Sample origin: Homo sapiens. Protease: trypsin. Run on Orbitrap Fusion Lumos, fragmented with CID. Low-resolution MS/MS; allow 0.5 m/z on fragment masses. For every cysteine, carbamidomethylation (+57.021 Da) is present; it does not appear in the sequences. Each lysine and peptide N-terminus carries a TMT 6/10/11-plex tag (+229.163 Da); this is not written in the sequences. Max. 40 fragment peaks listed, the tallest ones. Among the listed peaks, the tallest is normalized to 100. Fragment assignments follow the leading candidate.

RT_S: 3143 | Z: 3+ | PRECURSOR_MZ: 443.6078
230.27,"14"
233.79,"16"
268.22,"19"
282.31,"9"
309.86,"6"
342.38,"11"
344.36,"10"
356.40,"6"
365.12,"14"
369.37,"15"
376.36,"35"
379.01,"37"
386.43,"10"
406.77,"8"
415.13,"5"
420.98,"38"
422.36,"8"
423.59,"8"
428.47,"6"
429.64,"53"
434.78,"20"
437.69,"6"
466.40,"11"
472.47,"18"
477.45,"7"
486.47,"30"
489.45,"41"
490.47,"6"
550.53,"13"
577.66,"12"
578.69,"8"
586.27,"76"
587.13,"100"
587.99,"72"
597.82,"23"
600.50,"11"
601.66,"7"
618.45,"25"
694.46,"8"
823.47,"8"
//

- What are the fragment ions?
  376.36  y1
489.45  y2
618.45  y3
309.86  y3++
386.43  b1
356.40  b4++
420.98  b5++
477.45  b6++
600.50  y3-H2O
466.40  b2-NH3
472.47  y6++ or y2-NH3
437.69  parent-H2O+++
490.47  y2 isotope

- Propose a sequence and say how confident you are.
  RPPMELK (confidence 99%)

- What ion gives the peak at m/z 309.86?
  m/z 309.86 is due to y3++, that is, the last 3 residues (ELK), charge 2+.